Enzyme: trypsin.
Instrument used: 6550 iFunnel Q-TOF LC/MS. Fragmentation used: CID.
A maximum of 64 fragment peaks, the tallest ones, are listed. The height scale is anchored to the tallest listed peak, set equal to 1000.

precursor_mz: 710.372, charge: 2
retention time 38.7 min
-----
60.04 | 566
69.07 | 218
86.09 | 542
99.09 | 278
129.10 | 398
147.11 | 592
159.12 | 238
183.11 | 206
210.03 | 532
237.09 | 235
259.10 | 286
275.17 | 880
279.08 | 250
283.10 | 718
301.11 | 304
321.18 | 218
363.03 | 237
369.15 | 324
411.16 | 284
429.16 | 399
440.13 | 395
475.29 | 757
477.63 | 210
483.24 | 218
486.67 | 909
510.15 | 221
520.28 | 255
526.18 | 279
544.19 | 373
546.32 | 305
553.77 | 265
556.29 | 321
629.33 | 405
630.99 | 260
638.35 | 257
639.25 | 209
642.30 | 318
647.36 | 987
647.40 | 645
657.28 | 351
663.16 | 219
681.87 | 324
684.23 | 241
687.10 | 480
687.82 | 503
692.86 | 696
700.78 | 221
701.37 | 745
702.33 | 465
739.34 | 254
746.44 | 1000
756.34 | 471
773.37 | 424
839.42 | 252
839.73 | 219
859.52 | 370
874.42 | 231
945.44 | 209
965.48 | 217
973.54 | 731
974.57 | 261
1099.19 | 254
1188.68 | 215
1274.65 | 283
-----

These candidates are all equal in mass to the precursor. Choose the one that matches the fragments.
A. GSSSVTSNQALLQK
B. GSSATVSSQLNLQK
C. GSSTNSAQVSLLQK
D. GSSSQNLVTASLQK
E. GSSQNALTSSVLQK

D (GSSSQNLVTASLQK). Per candidate, the matched b and y ions number 4 for A, 4 for B, 4 for C, 10 for D and 4 for E.

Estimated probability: 99%
Marked peaks: y1-H2O+ at 129.10; y2+ at 275.17; b4-H2O+ at 301.11; y4+ at 475.29; b6-NH3+ at 544.19; y5+ at 546.32; y12-H2O++ at 629.33; y12++ at 638.35; y6+ at 647.36; b7-NH3+ at 657.28; y13++ at 681.87; precursor-H2O++ at 701.37; y7+ at 746.44; b8-NH3+ at 756.34; b8+ at 773.37; y8+ at 859.52; b9+ at 874.42